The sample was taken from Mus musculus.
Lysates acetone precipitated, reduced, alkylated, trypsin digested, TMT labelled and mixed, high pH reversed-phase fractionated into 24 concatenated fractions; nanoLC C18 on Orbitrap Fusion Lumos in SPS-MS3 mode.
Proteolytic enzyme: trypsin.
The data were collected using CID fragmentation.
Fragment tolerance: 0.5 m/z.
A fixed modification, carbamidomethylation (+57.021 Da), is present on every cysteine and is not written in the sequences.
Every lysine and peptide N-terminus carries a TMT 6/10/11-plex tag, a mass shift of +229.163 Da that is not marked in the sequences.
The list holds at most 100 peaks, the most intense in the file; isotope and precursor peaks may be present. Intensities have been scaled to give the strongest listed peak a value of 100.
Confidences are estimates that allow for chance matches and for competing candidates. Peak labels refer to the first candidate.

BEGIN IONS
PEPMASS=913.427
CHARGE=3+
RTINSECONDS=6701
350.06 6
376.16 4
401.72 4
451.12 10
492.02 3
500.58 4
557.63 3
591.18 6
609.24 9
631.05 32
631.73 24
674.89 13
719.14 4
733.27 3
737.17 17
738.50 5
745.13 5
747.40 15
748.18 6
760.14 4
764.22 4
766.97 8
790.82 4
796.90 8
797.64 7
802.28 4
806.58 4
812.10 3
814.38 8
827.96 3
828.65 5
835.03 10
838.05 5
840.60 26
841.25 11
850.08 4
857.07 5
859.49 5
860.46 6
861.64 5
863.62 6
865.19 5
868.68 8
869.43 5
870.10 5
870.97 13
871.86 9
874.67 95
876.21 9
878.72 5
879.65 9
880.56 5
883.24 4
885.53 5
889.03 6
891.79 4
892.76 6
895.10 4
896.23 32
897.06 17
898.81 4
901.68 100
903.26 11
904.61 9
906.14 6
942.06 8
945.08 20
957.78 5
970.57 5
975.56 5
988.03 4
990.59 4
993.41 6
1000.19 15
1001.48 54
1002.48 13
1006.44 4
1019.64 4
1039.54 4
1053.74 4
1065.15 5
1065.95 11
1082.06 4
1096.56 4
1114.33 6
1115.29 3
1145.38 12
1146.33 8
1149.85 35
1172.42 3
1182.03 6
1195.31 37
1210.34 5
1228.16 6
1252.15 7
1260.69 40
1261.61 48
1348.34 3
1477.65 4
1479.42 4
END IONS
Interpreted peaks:
- b16^2, 1001.48
- b10, 1261.61
- b20^2, 1260.69
- b19^2, 1195.31
- b15^2, 945.08
- y6, 737.17
- b12-H2O^2, 747.40
- b11^2, 674.89
- b18^2, 1145.38
- b17^2, 1065.95
- b7^2, 451.12
- y5, 609.24
- b13^2, 814.38
- y3, 350.06
- y5-H2O, 591.18
- b6, 802.28
- y12, 1477.65
Proposed peptide: DSGQQGVVNFSYDDFIQCVMTV (confidence 99%)
Formula: C116[13C]4H181N28[15N]O40S2
Calculated monoisotopic mass: 2737.2567 Da
Explained intensity: 28%
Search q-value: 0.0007
From protein: Sorcin (Sri, Q6P069)
Species: Mus musculus